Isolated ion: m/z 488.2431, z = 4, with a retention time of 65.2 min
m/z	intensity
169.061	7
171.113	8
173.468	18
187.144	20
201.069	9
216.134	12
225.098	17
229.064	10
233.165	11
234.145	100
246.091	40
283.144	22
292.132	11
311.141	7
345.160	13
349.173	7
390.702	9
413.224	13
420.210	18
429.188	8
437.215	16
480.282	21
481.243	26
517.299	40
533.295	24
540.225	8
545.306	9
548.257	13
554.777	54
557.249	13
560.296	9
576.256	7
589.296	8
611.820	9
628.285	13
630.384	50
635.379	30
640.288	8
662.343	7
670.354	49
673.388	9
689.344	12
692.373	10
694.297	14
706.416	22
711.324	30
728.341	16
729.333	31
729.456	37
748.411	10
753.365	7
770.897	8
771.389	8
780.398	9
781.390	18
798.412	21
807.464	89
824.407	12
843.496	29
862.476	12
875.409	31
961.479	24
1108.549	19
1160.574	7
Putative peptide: ANSHFATIFYQHLADSK [0.99]
Modifications: none
Formula: C89H128N24O26
Explained intensity: 48%
Cleavages seen: 12 of 16
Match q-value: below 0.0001
Observed mass: 1948.943 Da
Order not shown by the fragments: A1-H4, S16-K17
Explained peaks: {"b2-NH3": 169.061, "y2-H2O": 216.134, "int SH": 225.098, "y2": 234.145, "int FY-CO": 283.144, "int YQ": 292.132, "int FY": 311.141, "y3": 349.173, "y7-H2O++": 390.702, "y4": 420.210, "int YQH": 429.188, "int HLAD": 437.215, "y8++": 481.243, "y5": 533.295, "b5-NH3": 540.225, "y9++": 554.777, "b5": 557.249, "int FYQH": 576.256, "b6": 628.285, "y6": 670.354, "b7-H2O": 711.324, "b7": 729.333, "y13++": 770.897, "y7-H2O": 780.398, "y7-NH3": 781.390, "y7": 798.412, "b8-H2O": 824.407, "y8": 961.479, "y9": 1108.549}

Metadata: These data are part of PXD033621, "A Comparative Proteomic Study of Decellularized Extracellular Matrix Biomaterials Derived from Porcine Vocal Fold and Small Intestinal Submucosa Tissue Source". The analysed material came from Sus scrofa. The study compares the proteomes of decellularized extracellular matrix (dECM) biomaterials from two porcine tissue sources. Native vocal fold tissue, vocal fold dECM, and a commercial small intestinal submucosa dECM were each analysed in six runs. Recorded for this sample: material: vocal fold; treatment: native (not decellularized). Proteolysis was carried out with trypsin. Recorded on Orbitrap Fusion.